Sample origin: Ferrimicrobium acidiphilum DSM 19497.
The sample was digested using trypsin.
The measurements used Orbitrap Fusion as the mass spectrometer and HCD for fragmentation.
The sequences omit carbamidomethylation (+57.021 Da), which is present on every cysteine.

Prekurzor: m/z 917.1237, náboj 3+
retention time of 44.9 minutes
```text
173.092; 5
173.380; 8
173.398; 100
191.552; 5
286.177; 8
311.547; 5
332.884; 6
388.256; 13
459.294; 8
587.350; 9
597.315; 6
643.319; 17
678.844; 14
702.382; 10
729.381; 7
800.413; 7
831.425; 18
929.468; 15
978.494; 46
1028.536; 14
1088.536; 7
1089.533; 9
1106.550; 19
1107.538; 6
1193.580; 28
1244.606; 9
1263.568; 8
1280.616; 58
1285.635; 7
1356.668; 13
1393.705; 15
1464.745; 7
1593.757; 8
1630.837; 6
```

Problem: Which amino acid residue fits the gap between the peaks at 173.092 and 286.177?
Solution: The gap is 113.085, which matches leucine or isoleucine (L/I), residue mass 113.084.

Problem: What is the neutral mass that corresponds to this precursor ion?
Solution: 2748.349 Da = 3 × (m/z − 1.00728).

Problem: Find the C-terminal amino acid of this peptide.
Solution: Lysine [K].

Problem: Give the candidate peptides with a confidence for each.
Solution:
1) TAIESINAEVQEALSSQFEDQAGAIK (confident, 99%)

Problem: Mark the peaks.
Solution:
y4 388.26
y5 459.29
y6 587.35
y7 702.38
y8 831.43
y9 978.49
y10 1106.55
y11 1193.58
y12 1280.62
y13 1393.71
y14 1464.75
b2 173.09
b3 286.18
b7 729.38
b8 800.41
b9 929.47
b10 1028.54
b12 1285.64
b13 1356.67
y10-H2O 1088.54
y10-NH3 1089.53

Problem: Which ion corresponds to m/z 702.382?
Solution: m/z 702.382 = y7; the last 7 residues (DQAGAIK), charge 1+.